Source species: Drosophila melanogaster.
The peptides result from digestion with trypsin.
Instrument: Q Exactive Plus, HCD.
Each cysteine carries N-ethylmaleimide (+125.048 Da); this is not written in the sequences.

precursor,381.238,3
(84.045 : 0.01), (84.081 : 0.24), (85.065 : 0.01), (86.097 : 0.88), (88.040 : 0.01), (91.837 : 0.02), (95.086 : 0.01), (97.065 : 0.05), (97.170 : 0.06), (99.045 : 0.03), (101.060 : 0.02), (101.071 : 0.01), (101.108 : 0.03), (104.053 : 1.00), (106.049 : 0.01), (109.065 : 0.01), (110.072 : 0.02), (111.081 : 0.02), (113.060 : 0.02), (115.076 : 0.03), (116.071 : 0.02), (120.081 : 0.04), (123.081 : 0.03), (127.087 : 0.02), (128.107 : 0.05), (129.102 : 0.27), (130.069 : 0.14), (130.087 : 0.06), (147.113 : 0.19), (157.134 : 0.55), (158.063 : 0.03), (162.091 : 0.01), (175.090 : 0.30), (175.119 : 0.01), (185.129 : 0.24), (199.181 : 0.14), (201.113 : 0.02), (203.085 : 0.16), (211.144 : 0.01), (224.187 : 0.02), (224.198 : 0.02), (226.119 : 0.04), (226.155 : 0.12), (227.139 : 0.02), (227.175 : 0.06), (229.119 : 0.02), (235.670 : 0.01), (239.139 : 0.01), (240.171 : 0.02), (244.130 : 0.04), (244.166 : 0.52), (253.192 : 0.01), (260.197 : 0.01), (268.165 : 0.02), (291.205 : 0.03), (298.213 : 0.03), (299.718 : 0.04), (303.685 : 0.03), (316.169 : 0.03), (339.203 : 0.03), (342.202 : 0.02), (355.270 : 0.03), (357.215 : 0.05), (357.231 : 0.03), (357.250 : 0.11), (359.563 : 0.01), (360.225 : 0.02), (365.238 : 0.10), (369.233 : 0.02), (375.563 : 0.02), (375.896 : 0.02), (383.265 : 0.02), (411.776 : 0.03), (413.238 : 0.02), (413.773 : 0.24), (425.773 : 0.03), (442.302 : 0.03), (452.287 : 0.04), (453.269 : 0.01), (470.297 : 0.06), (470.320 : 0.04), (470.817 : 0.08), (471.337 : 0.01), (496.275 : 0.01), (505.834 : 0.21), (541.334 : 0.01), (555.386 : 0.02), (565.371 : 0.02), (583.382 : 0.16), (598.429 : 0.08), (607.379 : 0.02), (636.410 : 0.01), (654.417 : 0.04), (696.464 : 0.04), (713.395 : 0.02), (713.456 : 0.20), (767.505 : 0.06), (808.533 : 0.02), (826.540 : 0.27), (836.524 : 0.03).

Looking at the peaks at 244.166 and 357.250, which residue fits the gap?
A difference of 113.084 is observed; it matches leucine or isoleucine (L/I), residue mass 113.084.

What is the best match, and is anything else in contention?
1. MAILDKLLPK 99%

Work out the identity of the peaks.
mz,ion
147.113,y1
244.166,y2
357.250,y3
235.670,y4²⁺
598.429,y5
299.718,y5²⁺
713.456,y6
357.231,y6²⁺
826.540,y7
413.773,y7²⁺
470.320,y8²⁺
505.834,y9²⁺
203.085,b2
316.169,b3
129.102,y1-H2O
130.087,y1-NH3
226.155,y2-H2O
227.139,y2-NH3
291.205,y5-NH3²⁺
808.533,y7-H2O
175.090,a2
375.563,prec-NH3³⁺
157.134,internal-AI-CO
185.129,internal-AI
199.181,internal-IL-CO
211.144,internal-LP
227.175,internal-IL
229.119,internal-LD
244.130,internal-DK
298.213,internal-AIL
342.202,internal-ILD
355.270,internal-KLL
357.215,internal-LDK
413.238,internal-AILD
470.297,internal-ILDK
84.081,imm K-NH3
86.097,imm L/I
88.040,imm D
101.108,imm K
104.053,imm M
375.896,prec-NH3³⁺ iso1

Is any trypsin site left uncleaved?
1 left uncut: after K6.

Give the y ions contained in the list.
y1, y2, y3, y4, y5, y6, y7, y8 and y9.